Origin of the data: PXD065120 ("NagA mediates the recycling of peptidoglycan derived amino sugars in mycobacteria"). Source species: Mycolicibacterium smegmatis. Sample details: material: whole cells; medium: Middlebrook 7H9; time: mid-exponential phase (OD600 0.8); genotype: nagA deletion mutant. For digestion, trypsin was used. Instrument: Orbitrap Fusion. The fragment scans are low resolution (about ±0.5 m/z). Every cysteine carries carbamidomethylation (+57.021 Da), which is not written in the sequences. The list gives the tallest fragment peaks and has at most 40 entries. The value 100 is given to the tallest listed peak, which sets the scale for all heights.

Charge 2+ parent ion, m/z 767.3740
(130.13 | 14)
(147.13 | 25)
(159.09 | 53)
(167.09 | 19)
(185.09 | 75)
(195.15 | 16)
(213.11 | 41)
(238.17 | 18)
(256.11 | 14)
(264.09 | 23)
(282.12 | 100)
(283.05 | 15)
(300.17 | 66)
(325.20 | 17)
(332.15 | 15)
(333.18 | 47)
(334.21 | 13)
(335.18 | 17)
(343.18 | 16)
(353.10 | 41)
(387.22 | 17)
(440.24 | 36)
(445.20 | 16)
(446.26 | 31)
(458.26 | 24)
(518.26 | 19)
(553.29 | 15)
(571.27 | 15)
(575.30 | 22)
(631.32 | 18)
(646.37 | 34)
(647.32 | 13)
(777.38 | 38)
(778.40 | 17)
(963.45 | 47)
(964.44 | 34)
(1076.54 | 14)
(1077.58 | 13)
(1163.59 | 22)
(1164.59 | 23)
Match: DPSASLWMAELWK
Estimated probability: 0.99
PTMs: none; Chemical formula: C71H104N16O20S; Precursor mass error: +0.1 ppm; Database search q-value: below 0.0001; Protein: methylmalonate-semialdehyde dehydrogenase (CoA acylating) (MSMEI_2387, I7FBH2); Position in protein: 179-191; Taxon: Mycolicibacterium smegmatis; Neutral mass: 1532.733 Da
Marked peaks: y1-NH3+ 130.13; y1+ 147.13; immonium W 159.09; a2+ 185.09; b2-H2O+ 195.15; b2+ 213.11; b3-H2O+ 282.12; b3+ 300.17; y2+ 333.18; a4+ 343.18; b4-H2O+ 353.10; b5-H2O+ 440.24; y3+ 446.26; b5+ 458.26; b6-H2O+ 553.29; b6+ 571.27; y4+ 575.30; y5+ 646.37; y5+ isotope 647.32; y6+ 777.38; y6+ isotope 778.40; y7+ 963.45; y7+ isotope 964.44; y8+ 1076.54; y9+ 1163.59